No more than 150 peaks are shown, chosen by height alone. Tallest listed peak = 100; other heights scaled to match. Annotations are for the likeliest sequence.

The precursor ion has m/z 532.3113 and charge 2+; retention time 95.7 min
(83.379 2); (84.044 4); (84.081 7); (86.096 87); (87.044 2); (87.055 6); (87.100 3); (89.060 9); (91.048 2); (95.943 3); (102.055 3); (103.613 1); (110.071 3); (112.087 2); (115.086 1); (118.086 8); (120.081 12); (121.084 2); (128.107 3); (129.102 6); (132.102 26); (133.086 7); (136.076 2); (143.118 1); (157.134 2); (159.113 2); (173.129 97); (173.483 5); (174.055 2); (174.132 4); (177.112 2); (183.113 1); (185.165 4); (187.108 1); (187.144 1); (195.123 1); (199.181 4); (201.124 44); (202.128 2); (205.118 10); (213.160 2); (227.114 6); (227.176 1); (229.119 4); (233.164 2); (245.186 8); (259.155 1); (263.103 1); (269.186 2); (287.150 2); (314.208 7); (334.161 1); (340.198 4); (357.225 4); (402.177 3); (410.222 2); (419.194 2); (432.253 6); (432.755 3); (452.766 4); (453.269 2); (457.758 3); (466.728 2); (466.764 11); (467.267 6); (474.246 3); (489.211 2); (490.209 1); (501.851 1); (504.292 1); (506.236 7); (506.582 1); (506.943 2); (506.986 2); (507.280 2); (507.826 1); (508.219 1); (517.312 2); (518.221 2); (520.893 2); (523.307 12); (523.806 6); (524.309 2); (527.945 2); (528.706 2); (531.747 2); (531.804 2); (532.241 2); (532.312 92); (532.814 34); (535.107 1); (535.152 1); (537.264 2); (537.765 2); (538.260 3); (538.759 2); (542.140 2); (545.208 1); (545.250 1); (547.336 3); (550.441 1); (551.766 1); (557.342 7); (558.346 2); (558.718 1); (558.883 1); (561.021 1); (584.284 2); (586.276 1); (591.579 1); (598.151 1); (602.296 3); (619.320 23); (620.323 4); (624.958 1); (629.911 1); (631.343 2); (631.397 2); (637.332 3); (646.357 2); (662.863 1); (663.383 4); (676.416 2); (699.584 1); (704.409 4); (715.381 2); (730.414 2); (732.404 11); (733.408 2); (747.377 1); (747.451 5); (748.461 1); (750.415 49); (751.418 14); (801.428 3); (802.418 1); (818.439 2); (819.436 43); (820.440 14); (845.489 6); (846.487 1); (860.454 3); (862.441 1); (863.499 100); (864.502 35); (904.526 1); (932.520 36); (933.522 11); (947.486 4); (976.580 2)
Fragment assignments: 132.102 y1, 245.186 y2, 507.280 y4, 663.383 y5, 750.415 y6, 863.499 y7, 432.253 y7^2, 976.580 y8, 201.124 b2, 314.208 b3, 557.342 b5, 704.409 b6, 819.436 b7, 410.222 b7^2, 932.520 b8, 466.764 b8^2, 227.176 y2-H2O, 646.357 y5-NH3, 732.404 y6-H2O, 845.489 y7-H2O, 183.113 b2-H2O, 801.428 b7-H2O, 457.758 b8-H2O^2, 173.129 a2, 676.416 a6, 904.526 a8, 523.307 parent-H2O^2, 532.312 parent^2, 229.119 DL internal, 263.103 FD internal, 357.225 LSR internal, 504.292 LSRF internal, 506.236 SRFD internal, 86.096 imm(L/I), 112.087 imm(R-NH3), 120.081 imm(F), 87.100 imm(L/I) iso1, 121.084 imm(F) iso1, 174.132 a2 iso1, 202.128 b2 iso1, 432.755 y7^2 iso1, 467.267 b8^2 iso1, 523.806 parent-H2O^2 iso1, 524.309 parent-H2O^2 iso2, 532.814 parent^2 iso1, 558.346 b5 iso1, 733.408 y6-H2O iso1, 751.418 y6 iso1, 820.440 b7 iso1, 846.487 y7-H2O iso1, 864.502 y7 iso1, 933.522 b8 iso1
Peptide: SLLSRFDLL
Assignment confidence: 99%
Modified residues: none; Calculated monoisotopic mass: 1062.6073 Da; Precursor error: +0.7 ppm; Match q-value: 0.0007; From protein: DNA replication licensing factor MCM3 (MCM3, P25205); Protein positions: 474-482

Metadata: Species sampled: Homo sapiens. Recorded for this sample: run type: fraction series; strain: SK-N-MC expressing HLA-A*02:01; material: cells; health: Ewing sarcoma; treatment: interferon gamma; dose: 100 IU/mL; time: 24 h; extract: HLA class I peptides (bb7.2 immunoprecipitation); fraction: 5. No protease was used to prepare these peptides. The instrument was Orbitrap Fusion, and the fragmentation method was HCD.